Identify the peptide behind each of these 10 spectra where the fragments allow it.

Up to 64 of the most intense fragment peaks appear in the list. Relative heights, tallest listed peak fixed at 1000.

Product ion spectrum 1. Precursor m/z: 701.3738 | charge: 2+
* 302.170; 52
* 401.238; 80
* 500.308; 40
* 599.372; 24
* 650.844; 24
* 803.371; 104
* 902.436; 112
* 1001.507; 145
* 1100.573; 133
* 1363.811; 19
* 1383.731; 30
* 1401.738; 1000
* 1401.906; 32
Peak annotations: 302.170 b2 | 401.238 b3 | 500.308 b4 | 599.372 b5 | 650.844 y11(2+) | 803.371 y7 | 902.436 y8 | 1001.507 y9 | 1100.573 y10 | 1401.738 p
Best candidate: TK[+72.0211]VVVTMEHSAK
Certainty: 40%

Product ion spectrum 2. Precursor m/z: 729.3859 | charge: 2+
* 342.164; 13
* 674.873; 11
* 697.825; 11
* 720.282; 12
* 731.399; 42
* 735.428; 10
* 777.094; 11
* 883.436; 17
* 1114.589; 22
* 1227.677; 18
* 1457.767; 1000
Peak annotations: 883.436 b7 | 1114.589 y9 | 1227.677 y10 | 1457.767 p
Best candidate: TELHGK[+86.0368]MISVEK
Certainty: 35%

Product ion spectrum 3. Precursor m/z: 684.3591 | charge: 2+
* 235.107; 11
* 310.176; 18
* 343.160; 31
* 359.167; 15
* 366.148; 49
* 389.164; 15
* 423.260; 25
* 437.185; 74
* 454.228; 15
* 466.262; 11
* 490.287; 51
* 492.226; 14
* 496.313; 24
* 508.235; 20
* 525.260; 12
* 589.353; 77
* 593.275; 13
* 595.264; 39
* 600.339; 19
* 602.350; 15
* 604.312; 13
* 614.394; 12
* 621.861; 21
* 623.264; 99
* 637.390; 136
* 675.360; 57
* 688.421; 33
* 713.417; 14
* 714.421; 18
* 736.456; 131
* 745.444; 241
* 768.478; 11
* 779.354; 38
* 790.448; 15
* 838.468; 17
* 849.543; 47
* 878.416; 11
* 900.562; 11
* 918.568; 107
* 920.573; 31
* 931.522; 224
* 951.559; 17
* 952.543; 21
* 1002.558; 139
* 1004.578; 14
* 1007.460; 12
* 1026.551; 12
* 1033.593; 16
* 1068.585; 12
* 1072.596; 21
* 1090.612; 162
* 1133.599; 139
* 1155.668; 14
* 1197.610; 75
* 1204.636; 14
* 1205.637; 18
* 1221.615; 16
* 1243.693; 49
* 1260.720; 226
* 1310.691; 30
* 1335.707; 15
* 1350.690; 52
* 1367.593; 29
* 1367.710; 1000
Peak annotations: 235.107 b2 | 366.148 b3 | 389.164 internal MAW | 437.185 b4 | 466.262 y7(2+) | 490.287 y3 | 589.353 y4 | 595.264 a5 | 623.264 b5 | 688.421 y5 | 745.444 y6 | 779.354 b7 | 878.416 b8 | 931.522 y7 | 1002.558 y8 | 1007.460 b9 | 1133.599 y9 | 1204.636 y10 | 1205.637 y10 M+1
Best candidate: YAMAWGVVEK[+86.0368]K
Certainty: 85%
Intensity explained: 33% | From protein: Serine beta-lactamase-like protein LACTB, mitochondrial (Lactb, Q9EP89) | Organism: Mus musculus

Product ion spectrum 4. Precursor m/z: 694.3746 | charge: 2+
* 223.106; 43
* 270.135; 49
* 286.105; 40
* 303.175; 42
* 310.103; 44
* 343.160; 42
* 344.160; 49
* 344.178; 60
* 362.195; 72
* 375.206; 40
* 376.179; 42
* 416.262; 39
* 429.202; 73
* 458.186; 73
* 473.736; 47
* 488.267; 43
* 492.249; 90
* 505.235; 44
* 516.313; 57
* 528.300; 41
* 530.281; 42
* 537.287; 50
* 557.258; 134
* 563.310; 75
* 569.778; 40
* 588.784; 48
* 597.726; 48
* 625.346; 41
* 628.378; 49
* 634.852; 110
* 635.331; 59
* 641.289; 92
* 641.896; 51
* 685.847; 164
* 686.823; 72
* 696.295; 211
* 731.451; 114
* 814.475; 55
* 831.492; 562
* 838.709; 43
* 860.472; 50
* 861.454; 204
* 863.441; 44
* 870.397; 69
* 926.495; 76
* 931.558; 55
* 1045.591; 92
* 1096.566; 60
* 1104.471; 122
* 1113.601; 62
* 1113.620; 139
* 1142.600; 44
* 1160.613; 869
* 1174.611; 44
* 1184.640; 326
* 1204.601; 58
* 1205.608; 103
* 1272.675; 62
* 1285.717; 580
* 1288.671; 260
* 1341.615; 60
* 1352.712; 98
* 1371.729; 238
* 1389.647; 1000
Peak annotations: 343.160 b3 | 458.186 b4 | 516.313 y4 | 530.281 internal DVTK[+86.0368] | 557.258 b5 | 831.492 y6 | 1045.591 y8 | 1142.600 y9-H2O | 1160.613 y9 | 1288.671 y10
Best candidate: VQDDVTK[+86.0368]LDLR
Certainty: 90%
Intensity explained: 28% | From protein: CCA tRNA nucleotidyltransferase 1, mitochondrial (Trnt1, Q8K1J6) | Organism: Mus musculus

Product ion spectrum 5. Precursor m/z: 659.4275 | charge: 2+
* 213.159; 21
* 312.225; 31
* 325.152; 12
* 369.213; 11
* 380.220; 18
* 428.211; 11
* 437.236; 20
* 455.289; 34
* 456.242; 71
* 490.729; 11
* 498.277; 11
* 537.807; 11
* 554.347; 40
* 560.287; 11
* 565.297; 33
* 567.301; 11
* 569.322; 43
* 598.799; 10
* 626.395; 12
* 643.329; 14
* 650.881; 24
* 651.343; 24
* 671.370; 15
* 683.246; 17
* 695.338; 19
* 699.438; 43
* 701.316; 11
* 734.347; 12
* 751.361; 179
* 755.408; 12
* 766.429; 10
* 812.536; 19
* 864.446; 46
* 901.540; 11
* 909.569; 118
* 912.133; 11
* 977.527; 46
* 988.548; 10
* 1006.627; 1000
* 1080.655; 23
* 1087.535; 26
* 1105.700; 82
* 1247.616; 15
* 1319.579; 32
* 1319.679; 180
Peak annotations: 213.159 b2 | 312.225 b3 | 369.213 internal PGK[+86.0368] | 455.289 y8(2+) | 699.438 y6 | 812.536 y7 | 909.569 y8 | 1006.627 y9 | 1105.700 y10
Best candidate: IVVPPLPGK[+86.0368]ALK
Certainty: 25%
Could also be: IVVPPLPGKALK[+86.0368] - 15%
Localization is not certain.

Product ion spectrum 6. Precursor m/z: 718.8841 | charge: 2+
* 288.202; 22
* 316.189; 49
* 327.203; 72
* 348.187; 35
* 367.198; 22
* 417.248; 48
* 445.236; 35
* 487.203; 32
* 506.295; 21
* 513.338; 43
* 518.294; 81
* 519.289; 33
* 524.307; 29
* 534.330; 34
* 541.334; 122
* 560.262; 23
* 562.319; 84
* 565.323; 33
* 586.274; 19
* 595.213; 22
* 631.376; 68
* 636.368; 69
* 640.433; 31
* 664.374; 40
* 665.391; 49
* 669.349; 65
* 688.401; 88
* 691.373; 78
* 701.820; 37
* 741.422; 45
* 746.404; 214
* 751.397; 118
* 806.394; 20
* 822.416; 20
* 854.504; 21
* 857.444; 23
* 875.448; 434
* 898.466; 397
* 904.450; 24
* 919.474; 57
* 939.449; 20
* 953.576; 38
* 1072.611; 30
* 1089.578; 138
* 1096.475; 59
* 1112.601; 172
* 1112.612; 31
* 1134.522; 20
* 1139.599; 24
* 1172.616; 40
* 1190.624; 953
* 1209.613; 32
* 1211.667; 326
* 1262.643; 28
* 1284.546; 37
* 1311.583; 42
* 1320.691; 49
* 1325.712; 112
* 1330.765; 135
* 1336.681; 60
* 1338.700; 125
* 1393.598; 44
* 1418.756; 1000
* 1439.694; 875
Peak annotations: 288.202 y2 | 316.189 y5(2+) | 348.187 b3 | 417.248 y3 | 518.294 y4 | 534.330 a4 | 562.319 b4 | 631.376 y5 | 669.349 y10(2+) | 691.373 b5 | 746.404 y6 | 806.394 b6 | 857.444 y7-H2O | 875.448 y7 | 919.474 b7 | 1089.578 y8 | 1172.616 y9-H2O | 1190.624 y9 | 1262.643 b10 | 1320.691 y10-NH3
Best candidate: VFTK[+86.0368]EDLTEIR
Certainty: 90%
Intensity explained: 35% | From protein: Large ribosomal subunit protein uL10 (Rplp0, P14869) | Organism: Mus musculus

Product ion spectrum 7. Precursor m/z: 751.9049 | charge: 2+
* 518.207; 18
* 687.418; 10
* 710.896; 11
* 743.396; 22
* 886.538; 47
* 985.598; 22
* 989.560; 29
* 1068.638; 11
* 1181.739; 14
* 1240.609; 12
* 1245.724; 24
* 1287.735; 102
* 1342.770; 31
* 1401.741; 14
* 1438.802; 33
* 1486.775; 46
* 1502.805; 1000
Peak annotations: 518.207 b4 | 743.396 p-NH3(2+) | 886.538 y7 | 985.598 y8 | 1068.638 y9-CH4SO | 1245.724 y10 | 1342.770 y11 | 1502.805 p
Best candidate: C[+57.0215]PLM[+15.9949]VK[+86.0368]VLDAVR
Certainty: 35%

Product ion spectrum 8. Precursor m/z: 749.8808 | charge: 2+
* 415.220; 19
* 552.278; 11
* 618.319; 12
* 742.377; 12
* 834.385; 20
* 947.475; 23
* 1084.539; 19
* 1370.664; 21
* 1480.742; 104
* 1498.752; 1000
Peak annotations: 415.220 b3 | 552.278 b4 | 618.319 y5 | 834.385 y7 | 947.475 y8 | 1084.539 y9 | 1498.752 p
Best candidate: EAK[+86.0368]HITDEADRK
Certainty: 35%

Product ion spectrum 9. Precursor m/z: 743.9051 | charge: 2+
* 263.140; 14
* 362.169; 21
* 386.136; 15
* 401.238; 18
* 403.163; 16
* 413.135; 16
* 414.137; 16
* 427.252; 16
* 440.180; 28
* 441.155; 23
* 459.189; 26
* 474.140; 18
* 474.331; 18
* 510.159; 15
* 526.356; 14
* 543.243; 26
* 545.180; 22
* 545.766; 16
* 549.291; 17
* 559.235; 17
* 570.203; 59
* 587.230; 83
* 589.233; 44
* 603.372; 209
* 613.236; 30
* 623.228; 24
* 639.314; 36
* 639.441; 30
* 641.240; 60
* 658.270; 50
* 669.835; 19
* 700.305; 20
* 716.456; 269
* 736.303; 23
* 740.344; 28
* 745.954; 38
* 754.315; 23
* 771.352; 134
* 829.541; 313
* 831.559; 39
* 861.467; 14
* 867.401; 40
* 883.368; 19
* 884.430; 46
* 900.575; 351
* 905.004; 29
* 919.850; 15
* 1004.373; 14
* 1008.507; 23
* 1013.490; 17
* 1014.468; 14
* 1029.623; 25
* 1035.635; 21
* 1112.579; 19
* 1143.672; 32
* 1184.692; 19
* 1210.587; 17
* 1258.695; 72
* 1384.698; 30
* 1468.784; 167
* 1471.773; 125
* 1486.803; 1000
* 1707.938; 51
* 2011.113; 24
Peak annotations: 440.180 b4-H2O | 441.155 b4-NH3 | 474.331 y3 | 559.235 a5 | 570.203 b5-NH3 | 587.230 b5 | 603.372 y4 | 641.240 b6-NH3 | 658.270 b6 | 716.456 y5 | 754.315 b7-NH3 | 771.352 b7 | 829.541 y6 | 867.401 b8-NH3 | 884.430 b8 | 900.575 y7 | 1013.490 b9 | 1029.623 y8 | 1143.672 y9 | 1210.587 b10-NH3 | 1258.695 y10 | 1486.803 p
Best candidate: LDDNEALIEK[+86.0368]LK
Certainty: 85%
Intensity explained: 71% | From protein: Signal recognition particle subunit SRP54 (Srp54, P14576) | Organism: Mus musculus

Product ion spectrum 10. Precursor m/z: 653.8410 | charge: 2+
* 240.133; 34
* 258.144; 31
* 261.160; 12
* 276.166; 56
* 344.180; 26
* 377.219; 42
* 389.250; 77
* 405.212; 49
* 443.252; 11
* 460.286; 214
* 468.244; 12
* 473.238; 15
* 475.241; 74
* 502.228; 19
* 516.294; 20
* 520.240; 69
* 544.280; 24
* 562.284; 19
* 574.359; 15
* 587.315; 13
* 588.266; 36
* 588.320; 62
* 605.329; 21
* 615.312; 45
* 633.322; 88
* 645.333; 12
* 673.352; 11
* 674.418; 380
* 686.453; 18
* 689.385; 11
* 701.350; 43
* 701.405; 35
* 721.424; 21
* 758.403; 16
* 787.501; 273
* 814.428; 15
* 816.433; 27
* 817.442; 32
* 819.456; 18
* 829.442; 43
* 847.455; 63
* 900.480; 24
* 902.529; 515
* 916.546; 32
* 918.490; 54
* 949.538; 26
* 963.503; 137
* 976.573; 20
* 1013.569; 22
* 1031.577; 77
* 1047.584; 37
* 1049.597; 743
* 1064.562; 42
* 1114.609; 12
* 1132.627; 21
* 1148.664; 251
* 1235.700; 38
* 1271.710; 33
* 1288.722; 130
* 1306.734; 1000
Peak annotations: 344.180 b2 | 473.238 b3-H2O | 475.241 y3 | 588.266 b4-H2O | 588.320 y4 | 645.333 p-NH3(2+) | 701.350 b5-H2O | 701.405 y5 | 814.428 b6-H2O | 816.433 y6 | 963.503 y7
Best candidate: EK[+86.0368]FDLIWNR
Certainty: 30%

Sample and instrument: Species: Mus musculus. The study asks whether protein lactylation drives the transition from acute kidney injury to chronic kidney disease in mice. Severe and moderate ischemic AKI models (35 or 25 min bilateral renal ischemia) were compared, and the lactylome of kidney tissue was profiled over time after injury. Enzyme used for proteolysis: trypsin. The instrument was timsTOF Pro. Processing: isotope clusters collapsed and converted to charge 1; other peaks left as measured.